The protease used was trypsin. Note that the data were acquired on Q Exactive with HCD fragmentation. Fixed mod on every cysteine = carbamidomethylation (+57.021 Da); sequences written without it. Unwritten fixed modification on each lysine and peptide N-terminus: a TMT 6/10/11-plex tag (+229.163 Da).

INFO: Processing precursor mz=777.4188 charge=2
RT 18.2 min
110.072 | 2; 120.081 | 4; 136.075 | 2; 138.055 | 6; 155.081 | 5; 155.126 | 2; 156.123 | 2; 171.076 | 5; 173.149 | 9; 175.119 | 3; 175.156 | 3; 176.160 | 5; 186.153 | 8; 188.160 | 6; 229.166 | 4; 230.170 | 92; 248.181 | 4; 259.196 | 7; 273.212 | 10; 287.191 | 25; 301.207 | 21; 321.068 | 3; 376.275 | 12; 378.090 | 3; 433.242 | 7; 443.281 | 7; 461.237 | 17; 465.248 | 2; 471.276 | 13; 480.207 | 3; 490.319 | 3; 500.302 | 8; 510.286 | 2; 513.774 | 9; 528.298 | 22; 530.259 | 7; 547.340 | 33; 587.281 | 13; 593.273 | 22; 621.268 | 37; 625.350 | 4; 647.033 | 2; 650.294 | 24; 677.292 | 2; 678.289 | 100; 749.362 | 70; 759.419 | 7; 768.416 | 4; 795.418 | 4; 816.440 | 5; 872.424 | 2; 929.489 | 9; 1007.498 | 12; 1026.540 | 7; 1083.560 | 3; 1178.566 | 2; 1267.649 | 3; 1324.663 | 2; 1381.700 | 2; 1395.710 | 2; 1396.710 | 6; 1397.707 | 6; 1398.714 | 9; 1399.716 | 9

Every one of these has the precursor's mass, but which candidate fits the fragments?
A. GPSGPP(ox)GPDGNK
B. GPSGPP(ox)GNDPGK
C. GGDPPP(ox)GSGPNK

Choice A (GPSGPP(ox)GPDGNK).

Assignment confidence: good, 90%
Fragment annotation: 230.170 is tag ion | 259.196 is a1 | 287.191 is b1 | 376.275 is y1 | 443.281 is a3 | 465.248 is y7^2+ | 471.276 is b3 | 480.207 is int. PP(ox)GPD | 490.319 is y2 | 500.302 is a4 | 510.286 is b4-H2O | 513.774 is y8^2+ | 528.298 is b4 | 547.340 is y3 | 625.350 is b5 | 759.419 is y5 | 768.416 is parent-H2O^2+ | 795.418 is b7 | 816.440 is y6 | 929.489 is y7 | 1007.498 is b9 | 1026.540 is y8 | 1083.560 is y9 | 1178.566 is b11 | 1267.649 is y11